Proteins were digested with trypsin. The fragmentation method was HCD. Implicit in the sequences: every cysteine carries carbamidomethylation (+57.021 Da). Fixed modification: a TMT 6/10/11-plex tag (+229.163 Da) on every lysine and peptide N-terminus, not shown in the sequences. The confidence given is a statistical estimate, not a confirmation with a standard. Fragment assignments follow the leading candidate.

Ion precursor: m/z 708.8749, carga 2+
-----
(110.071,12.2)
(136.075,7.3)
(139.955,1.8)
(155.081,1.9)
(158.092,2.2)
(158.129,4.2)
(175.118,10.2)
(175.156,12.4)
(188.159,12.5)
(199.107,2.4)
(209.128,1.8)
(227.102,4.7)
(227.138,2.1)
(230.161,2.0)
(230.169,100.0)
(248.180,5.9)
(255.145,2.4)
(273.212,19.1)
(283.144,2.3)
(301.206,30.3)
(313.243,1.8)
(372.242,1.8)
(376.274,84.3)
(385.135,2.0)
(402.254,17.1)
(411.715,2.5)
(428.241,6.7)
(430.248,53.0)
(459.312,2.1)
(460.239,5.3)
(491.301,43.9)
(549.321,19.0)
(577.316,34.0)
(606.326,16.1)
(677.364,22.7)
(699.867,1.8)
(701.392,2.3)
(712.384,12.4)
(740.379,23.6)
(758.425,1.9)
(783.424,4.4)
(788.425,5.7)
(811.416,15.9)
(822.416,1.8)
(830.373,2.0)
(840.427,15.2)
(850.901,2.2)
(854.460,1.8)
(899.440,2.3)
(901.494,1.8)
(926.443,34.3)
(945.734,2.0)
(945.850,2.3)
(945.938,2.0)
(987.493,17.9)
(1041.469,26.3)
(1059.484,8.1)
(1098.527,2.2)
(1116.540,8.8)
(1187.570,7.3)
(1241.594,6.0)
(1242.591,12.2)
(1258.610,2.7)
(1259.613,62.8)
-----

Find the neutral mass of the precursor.
It comes to 1415.735 Da, via (m/z − 1.00728) × 2.

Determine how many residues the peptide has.
It has 8 residues.

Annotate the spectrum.
376.274 (y1 +K) | 491.301 (y2 +D) | 606.326 (y3 +D) | 677.364 (y4 +A) | 840.427 (y5 +Y) | 987.493 (y6 +F) | 1116.540 (y7 +E) | 301.206 (b1 +A) | 430.248 (b2 +E) | 577.316 (b3 +F) | 740.379 (b4 +Y) | 811.416 (b5 +A) | 926.443 (b6 +D) | 1041.469 (b7 +D) | 822.416 (y5-H2O) | 411.715 (y5-H2O++) | 1098.527 (y7-H2O) | 273.212 (a1) | 402.254 (a2) | 549.321 (a3) | 712.384 (a4) | 783.424 (a5) | 699.867 (p-H2O++) | 136.075 (imm Y) | 230.169 (tag ion)

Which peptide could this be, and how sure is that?
AEFYADDK (very high)

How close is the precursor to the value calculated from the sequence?
m/z (calc) = 708.8742; error = +1.0 ppm.

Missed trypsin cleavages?
No.

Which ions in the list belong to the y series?
y1, y2, y3, y4, y5, y6 and y7.

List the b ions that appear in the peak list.
b1, b2, b3, b4, b5, b6 and b7.